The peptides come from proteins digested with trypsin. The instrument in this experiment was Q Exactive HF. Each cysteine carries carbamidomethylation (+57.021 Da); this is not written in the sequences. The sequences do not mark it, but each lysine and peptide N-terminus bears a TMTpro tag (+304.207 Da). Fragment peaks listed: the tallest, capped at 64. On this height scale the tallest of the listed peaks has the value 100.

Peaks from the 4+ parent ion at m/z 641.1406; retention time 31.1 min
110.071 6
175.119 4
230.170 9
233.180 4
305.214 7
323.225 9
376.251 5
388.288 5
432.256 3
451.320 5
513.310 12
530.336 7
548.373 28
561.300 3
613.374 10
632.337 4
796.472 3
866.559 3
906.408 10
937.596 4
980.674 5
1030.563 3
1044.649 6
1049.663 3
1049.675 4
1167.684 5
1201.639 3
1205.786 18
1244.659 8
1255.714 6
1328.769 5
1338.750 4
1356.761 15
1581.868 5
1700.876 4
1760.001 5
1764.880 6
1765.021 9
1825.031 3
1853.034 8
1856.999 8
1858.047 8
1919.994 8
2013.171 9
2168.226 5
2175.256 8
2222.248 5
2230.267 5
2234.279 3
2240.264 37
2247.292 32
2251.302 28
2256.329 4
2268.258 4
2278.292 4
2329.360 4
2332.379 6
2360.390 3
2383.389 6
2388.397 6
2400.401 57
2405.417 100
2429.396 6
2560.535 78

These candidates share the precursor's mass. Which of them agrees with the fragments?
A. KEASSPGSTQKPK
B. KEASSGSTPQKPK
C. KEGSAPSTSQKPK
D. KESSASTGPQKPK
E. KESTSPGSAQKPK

Answer: B
Tally of matched b and y ions: 8 for A, 11 for B, 6 for C, 8 for D and 6 for E.

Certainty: almost certain
Peak labels: 548.373 y2 | 1205.786 y5 | 1356.761 b8 | 513.310 y9³⁺ | 305.214 intact tag | 1255.714 b7 | 1581.868 b10 | 980.674 y3 | 1328.769 a8 | 451.320 y1 | 1338.750 b8-H2O | 937.596 b3 | 866.559 b2 | 1825.031 y12